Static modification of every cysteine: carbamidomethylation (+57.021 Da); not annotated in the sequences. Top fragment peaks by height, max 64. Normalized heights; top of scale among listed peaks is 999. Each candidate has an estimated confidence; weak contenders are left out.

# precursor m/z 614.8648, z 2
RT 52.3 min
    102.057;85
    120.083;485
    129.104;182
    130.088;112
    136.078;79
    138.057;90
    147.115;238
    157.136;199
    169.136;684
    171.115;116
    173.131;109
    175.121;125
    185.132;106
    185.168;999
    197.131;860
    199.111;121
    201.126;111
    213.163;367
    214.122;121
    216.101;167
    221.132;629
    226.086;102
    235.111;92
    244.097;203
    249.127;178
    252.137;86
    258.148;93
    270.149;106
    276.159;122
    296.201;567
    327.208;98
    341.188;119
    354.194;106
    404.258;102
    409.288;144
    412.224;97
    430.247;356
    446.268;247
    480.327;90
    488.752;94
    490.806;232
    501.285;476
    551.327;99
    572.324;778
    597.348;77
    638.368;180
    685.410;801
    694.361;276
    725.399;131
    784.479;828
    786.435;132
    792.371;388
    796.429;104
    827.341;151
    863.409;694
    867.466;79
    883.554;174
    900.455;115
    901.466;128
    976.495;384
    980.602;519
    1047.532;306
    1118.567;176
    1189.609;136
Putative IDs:
  TFPVVLAAPTGR [0.99]
Monoisotopic mass: 1227.6976 Da; Precursor mass error: +14.2 ppm; Matched intensity: 41%; Bonds covered: 8 of 11
Labelled peaks:
    102.057;85 (unassigned)
    120.083;485 (imm(F))
    129.104;182 (unassigned)
    130.088;112 (unassigned)
    136.078;79 (unassigned)
    138.057;90 (unassigned)
    147.115;238 (unassigned)
    157.136;199 (unassigned)
    169.136;684 (unassigned)
    171.115;116 (unassigned)
    173.131;109 (unassigned)
    175.121;125 (y1)
    185.132;106 (unassigned)
    185.168;999 (unassigned)
    197.131;860 (unassigned)
    199.111;121 (unassigned)
    201.126;111 (unassigned)
    213.163;367 (unassigned)
    214.122;121 (unassigned)
    216.101;167 (unassigned)
    221.132;629 (a2)
    226.086;102 (unassigned)
    235.111;92 (unassigned)
    244.097;203 (unassigned)
    249.127;178 (b2)
    252.137;86 (internal APT-H2O)
    258.148;93 (unassigned)
    270.149;106 (internal APT)
    276.159;122 (unassigned)
    296.201;567 (internal PVV)
    327.208;98 (unassigned)
    341.188;119 (internal AAPT)
    354.194;106 (unassigned)
    404.258;102 (unassigned)
    409.288;144 (internal PVVL)
    412.224;97 (unassigned)
    430.247;356 (y4)
    446.268;247 (unassigned)
    480.327;90 (internal PVVLA)
    488.752;94 (unassigned)
    490.806;232 (y10++)
    501.285;476 (y5)
    551.327;99 (unassigned)
    572.324;778 (y6)
    597.348;77 (unassigned)
    638.368;180 (unassigned)
    685.410;801 (y7)
    694.361;276 (unassigned)
    725.399;131 (unassigned)
    784.479;828 (y8)
    786.435;132 (unassigned)
    792.371;388 (unassigned)
    796.429;104 (unassigned)
    827.341;151 (unassigned)
    863.409;694 (unassigned)
    867.466;79 (unassigned)
    883.554;174 (y9)
    900.455;115 (unassigned)
    901.466;128 (unassigned)
    976.495;384 (unassigned)
    980.602;519 (y10)
    1047.532;306 (unassigned)
    1118.567;176 (unassigned)
    1189.609;136 (unassigned)

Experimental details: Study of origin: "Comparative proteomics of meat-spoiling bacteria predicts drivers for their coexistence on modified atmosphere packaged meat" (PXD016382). Enzyme: trypsin. The instrument in this experiment was Q Exactive HF-X; ions were fragmented by HCD.